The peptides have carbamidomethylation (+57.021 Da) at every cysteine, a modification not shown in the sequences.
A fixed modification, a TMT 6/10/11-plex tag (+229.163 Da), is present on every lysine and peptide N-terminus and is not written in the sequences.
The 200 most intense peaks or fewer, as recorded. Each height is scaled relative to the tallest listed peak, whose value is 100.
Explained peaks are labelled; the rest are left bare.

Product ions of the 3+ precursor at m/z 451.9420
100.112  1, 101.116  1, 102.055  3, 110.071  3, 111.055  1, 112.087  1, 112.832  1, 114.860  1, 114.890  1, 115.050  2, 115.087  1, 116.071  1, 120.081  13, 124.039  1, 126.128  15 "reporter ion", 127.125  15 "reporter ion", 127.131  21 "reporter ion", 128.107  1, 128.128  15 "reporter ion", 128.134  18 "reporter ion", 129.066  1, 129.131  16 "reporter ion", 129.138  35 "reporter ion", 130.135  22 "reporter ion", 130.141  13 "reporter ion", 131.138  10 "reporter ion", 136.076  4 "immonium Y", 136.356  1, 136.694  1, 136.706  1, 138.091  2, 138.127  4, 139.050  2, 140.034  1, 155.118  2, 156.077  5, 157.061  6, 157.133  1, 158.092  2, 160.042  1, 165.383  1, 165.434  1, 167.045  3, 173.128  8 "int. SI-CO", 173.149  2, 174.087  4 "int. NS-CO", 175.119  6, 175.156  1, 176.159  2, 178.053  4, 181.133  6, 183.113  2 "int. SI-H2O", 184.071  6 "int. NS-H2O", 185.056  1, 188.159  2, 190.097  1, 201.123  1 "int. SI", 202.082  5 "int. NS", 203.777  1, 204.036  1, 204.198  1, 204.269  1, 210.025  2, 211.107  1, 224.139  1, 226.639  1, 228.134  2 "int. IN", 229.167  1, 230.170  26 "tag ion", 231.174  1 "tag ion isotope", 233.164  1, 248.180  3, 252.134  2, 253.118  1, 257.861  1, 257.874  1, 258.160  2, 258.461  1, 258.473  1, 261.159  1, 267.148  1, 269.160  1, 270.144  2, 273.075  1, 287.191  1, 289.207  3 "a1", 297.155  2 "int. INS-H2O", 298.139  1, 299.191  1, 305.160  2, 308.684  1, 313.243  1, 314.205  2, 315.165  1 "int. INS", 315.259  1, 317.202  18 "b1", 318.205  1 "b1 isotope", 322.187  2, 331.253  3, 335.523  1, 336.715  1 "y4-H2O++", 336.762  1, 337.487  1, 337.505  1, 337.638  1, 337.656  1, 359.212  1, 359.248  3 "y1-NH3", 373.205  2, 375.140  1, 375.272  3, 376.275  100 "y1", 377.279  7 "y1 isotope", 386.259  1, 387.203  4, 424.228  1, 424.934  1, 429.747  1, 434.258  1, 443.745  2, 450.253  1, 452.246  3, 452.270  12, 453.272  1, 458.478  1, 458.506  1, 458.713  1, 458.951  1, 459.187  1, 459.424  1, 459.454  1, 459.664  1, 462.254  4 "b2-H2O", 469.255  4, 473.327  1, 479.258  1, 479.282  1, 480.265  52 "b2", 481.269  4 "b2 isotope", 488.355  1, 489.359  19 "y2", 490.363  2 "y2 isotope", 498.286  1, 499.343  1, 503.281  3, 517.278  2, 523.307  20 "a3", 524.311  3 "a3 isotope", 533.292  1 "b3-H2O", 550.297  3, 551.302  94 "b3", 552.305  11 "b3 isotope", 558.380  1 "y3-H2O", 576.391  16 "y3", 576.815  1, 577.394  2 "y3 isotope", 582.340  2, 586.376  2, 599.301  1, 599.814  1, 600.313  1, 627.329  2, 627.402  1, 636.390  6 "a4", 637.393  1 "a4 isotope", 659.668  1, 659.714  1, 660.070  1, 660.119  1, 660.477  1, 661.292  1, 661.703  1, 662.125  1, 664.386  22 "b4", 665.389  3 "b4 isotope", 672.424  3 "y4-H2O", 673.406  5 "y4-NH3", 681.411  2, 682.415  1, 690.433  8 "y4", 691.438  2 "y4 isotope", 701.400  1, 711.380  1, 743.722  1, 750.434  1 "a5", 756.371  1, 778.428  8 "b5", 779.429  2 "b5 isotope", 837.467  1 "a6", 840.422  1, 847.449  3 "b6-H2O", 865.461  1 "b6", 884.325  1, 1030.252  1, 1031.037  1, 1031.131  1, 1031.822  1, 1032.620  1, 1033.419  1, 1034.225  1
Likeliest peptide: SYAINSIK, 0.99
Chemical formula: C56[13C]8H106N12[15N]2O17
Matched intensity: 75%
Cleavages seen: 7 of 7
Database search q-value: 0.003
Observed mass: 1352.804 Da
Residues the ladder does not order: none

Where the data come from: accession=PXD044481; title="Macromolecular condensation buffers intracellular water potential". The sample was obtained from Mus musculus. Conditions of this sample: material: primary lung fibroblasts; tmt channels: control, hypoosmotic, hyperosmotic, low temperature, high temperature (duplicates) mixed in one run. Cleavage enzyme: trypsin. The spectra come from Q Exactive, and fragmentation was by HCD.